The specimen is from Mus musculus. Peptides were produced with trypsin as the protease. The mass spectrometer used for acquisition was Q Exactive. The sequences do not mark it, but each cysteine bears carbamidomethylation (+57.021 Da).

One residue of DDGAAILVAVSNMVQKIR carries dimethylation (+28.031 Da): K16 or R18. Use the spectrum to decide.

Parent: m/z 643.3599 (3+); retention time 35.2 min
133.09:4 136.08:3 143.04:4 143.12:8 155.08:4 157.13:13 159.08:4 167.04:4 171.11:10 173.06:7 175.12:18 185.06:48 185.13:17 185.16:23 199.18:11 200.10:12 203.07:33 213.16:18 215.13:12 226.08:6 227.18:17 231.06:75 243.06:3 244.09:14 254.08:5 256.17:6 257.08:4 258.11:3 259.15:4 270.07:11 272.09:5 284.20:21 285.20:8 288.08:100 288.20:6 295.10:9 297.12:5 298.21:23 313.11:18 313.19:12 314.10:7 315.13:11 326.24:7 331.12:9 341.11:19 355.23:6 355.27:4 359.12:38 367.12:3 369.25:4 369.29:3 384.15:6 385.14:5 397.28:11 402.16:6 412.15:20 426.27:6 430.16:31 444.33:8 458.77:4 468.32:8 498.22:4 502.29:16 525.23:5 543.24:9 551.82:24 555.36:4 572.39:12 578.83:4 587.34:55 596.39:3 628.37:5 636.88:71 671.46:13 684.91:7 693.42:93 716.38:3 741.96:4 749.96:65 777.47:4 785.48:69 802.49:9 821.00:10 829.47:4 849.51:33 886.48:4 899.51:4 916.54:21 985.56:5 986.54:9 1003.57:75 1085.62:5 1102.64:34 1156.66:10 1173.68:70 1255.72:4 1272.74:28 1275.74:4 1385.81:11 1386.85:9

What is seen for y1 at 175.12 and y2 at 288.20 fits K16 and does not fit R18. The location is K16: DDGAAILVAVSNMVQK[Dimethyl]IR.

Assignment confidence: 0.90
Fragment matches:
| m/z | ion |
|---|---|
| 288.08 | b3 |
| 693.42 | y12++ |
| 231.06 | b2 |
| 1003.57 | y8 |
| 636.88 | y11++ |
| 1173.68 | y10 |
| 785.48 | y14++ |
| 749.96 | y13++ |
| 587.34 | y10++ |
| 359.12 | b4 |
| 1102.64 | y9 |
| 849.51 | y16++ |
| 203.07 | a2 |
| 430.16 | b5 |
| 1272.74 | y11 |
| 551.82 | y9++ |
| 185.16 | int(LV-CO) |
| 298.21 | int(AIL) |
| 284.20 | int(LVA) |
| 916.54 | y7 |
| 412.15 | b5-H2O |
| 341.11 | b4-H2O |
| 175.12 | y1 |
| 213.16 | int(LV) |
| 227.18 | int(IL) |
| 185.13 | int(AI) |
| 502.29 | y8++ |
| 244.09 | int(DGA) |
| 671.46 | y5 |
| 157.13 | int(AI-CO) |
| 572.39 | y4 |
| 313.19 | int(GAAI) |
| 200.10 | int(GAA) |
| 270.07 | b3-H2O |
| 315.13 | int(DGAA) |
| 397.28 | int(AILV) |
| 199.18 | int(IL-CO) |
| 171.11 | int(VA) |
| 1156.66 | y10-NH3 |
| 821.00 | y15++ |
| 986.54 | y8-NH3 |
| 331.12 | a4 |
| 543.24 | b6 |
| 802.49 | y6 |
| 143.12 | int(VA-CO) |
| 444.33 | y3 |
| 173.06 | int(DG) |
| 326.24 | int(ILV) |
| 684.91 | y12-NH3++ |
| 402.16 | a5 |
| 288.20 | y2 |
| 256.17 | int(AAI) |
| 628.37 | y11-NH3++ |
| 1085.62 | y9-NH3 |
| 985.56 | y8-H2O |
| 525.23 | b6-H2O |
| 555.36 | y4-NH3 |
| 899.51 | y7-NH3 |
| 369.25 | int(AAIL) |
| 1255.72 | y11-NH3 |
| 578.83 | y10-NH3++ |
| 458.77 | y7++ |